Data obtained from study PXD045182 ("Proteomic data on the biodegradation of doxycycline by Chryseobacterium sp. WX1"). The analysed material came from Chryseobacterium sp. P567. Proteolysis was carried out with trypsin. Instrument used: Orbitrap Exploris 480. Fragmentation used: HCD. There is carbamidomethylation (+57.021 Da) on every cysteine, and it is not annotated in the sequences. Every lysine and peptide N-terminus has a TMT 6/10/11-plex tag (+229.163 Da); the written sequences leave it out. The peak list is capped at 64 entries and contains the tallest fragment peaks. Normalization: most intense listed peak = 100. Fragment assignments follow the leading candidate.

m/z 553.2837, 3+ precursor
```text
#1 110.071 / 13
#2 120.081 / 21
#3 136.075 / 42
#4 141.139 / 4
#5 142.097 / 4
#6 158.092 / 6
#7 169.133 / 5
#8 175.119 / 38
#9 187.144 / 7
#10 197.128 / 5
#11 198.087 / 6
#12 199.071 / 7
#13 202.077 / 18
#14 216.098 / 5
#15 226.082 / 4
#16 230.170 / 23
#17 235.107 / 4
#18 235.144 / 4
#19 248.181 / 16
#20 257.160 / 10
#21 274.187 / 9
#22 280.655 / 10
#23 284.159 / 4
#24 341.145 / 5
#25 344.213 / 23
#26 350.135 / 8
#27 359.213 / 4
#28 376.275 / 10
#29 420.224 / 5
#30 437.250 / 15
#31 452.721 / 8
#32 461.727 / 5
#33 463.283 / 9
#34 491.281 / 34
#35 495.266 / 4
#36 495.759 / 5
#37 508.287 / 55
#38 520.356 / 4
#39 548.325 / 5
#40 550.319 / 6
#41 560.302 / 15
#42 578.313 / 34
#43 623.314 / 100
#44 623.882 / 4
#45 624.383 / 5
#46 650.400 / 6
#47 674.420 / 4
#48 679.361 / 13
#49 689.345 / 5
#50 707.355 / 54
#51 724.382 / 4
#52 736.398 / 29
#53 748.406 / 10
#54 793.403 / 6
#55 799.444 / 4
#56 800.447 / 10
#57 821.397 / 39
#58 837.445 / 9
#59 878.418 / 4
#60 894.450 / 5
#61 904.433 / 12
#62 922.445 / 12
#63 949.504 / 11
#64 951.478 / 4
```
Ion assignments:
ion	m/z
y_1	175.119
y_2	274.187
y_3	437.250
y_4	508.287
y_5	623.314
y_6	736.398
y_7	837.445
b_1	344.213
b_2	491.281
b_3	578.313
b_4	707.355
b_5	821.397
b_6	922.445
y_1-17	158.092
y_2-17	257.160
y_3-17	420.224
b_3-18	560.302
b_4-18	689.345
b_6-18	904.433
a_2	463.283
a_3	550.319
a_4	679.361
a_5	793.403
a_6	894.450
internal-NT-18	198.087
internal-NT	216.098
internal-FS	235.107
internal-DAY	350.135
imm(F)	120.081
imm(Y)	136.075
cleaved tag	230.170
ID: NFSENTLDAYVR
Posterior probability: 99%
PTMs: only the fixed ones
Theoretical neutral mass: 1656.8310 Da
Error: -1.1 ppm
Matched intensity: 75%
Backbone bonds with an ion: 11 of 11
Observed mass: 1656.829 Da
Residues the ladder does not order: none